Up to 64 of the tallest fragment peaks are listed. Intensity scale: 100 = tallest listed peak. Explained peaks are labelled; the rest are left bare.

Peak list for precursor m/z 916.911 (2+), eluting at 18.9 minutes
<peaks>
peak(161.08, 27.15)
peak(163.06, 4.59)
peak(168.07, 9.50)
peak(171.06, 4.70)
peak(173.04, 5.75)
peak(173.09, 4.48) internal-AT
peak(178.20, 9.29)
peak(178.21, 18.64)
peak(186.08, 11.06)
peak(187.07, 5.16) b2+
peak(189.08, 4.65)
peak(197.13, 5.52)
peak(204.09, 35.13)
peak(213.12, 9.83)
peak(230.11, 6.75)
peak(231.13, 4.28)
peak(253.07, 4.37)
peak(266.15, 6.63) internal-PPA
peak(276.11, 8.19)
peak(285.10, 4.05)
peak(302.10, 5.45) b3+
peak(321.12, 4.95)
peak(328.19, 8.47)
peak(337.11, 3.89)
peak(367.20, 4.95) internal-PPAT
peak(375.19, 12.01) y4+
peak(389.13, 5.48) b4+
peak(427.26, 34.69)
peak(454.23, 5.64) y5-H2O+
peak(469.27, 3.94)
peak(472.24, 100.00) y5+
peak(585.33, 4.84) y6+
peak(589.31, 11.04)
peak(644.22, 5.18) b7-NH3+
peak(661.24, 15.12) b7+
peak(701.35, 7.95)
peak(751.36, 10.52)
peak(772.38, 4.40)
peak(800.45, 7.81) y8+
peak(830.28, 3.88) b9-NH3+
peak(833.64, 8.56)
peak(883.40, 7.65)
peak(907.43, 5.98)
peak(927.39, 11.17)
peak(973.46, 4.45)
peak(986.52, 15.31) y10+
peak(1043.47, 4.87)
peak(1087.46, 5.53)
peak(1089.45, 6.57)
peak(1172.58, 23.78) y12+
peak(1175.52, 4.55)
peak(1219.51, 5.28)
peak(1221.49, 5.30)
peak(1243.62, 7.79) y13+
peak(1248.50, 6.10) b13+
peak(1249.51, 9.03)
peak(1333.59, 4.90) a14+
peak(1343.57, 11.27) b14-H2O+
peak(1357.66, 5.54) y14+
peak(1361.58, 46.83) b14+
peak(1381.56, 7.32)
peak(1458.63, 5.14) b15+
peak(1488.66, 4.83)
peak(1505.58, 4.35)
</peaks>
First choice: DADSSNAGEADSKLPPATS
Estimated confidence: 99%
Matched intensity: 47%
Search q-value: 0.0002
From protein: Peroxidase (LOC112276077, A0A2K1IIG7)
Position in protein: 152-170
Protein's organism: Physcomitrium patens

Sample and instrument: Species sampled: Physcomitrium patens. Peptidomic mass spectrometry of the moss Physcomitrella patens was used to validate translation of small open reading frames predicted in long non-coding RNAs. Recorded for this sample: material: gametophore; extract: endogenous peptides. Was there a digestion step? No, the peptides were measured without protease treatment. MS2 spectra: HCD, acquired on Q Exactive HF.